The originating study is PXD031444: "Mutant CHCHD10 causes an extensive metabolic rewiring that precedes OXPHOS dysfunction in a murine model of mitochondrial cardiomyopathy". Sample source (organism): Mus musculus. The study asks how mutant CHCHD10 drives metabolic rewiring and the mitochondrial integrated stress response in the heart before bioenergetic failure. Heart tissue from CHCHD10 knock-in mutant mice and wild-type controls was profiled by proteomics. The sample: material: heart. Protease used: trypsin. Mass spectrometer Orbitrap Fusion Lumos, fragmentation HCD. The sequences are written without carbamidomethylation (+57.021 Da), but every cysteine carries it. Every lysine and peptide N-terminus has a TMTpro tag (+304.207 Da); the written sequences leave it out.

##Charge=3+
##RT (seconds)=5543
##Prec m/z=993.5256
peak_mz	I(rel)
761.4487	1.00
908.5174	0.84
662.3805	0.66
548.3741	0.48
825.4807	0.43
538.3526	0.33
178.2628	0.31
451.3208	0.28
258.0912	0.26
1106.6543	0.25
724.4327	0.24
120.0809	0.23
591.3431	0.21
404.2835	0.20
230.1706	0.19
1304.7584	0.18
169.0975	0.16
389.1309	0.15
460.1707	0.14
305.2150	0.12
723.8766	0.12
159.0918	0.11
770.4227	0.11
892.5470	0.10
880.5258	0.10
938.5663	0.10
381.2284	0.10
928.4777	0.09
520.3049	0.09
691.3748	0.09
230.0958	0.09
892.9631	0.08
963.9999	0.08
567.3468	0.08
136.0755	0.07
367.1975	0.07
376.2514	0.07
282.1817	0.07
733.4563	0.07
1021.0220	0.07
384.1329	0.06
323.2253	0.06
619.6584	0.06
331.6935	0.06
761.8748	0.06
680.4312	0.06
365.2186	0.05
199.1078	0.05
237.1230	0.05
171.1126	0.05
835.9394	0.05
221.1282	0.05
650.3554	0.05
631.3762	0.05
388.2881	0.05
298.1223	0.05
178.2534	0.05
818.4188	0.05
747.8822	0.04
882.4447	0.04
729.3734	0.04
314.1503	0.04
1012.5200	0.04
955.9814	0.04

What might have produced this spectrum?
AGSAAVFPCMASGYPTPAITWSK
How sure: almost certain, 99%

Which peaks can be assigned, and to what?
761.4487 b6, 908.5174 b7, 662.3805 b5, 825.4807 y4, 538.3526 y2, 451.3208 y1, 258.0912 PC internal, 1106.6543 y7, 724.4327 y3, 120.0809 imm. F, 591.3431 b4, 1304.7584 y9, 169.0975 PA internal, 389.1309 PCM internal, 460.1707 PCMA internal, 305.2150 tag ion, 159.0918 imm. W, 880.5258 a7, 938.5663 y5, 520.3049 b3, 230.0958 PC-CO internal, 136.0755 imm. Y, 367.1975 PTPA internal, 376.2514 b1, 282.1817 PAI internal, 733.4563 a6, 199.1078 PT internal, 171.1126 AV internal